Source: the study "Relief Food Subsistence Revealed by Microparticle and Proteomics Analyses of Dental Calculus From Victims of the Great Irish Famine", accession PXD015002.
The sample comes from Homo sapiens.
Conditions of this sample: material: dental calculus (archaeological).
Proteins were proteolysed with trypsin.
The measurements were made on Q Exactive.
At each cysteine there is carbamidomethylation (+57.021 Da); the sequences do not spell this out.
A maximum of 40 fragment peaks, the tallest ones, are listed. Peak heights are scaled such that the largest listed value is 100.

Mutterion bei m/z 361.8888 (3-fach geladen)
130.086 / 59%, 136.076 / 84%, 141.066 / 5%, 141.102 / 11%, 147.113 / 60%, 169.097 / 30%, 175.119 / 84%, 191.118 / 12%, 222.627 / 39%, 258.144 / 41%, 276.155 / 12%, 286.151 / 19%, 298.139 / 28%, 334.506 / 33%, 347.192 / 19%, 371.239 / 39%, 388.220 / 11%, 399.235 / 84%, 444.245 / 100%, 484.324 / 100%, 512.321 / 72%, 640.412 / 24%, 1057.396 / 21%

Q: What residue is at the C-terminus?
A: Lysine, i.e. K.

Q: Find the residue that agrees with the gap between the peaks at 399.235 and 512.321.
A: Here the gap is 113.086, a match for leucine or isoleucine (L/I) with its residue mass of 113.084.

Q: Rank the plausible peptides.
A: REIIKPAEK
Assignment confidence: 0.99

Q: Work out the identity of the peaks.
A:
* 147.113 = y1
* 276.155 = y2
* 347.192 = y3
* 444.245 = y4
* 222.627 = y4++
* 286.151 = b2
* 399.235 = b3
* 512.321 = b4
* 640.412 = b5
* 130.086 = y1-NH3
* 258.144 = y2-H2O
* 191.118 = b3-H2O++
* 371.239 = a3
* 484.324 = a4
* 141.102 = int. PA-CO
* 169.097 = int. PA
* 298.139 = int. PAE

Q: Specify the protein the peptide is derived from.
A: Periostin (POSTN, Q15063), residues 489 to 497.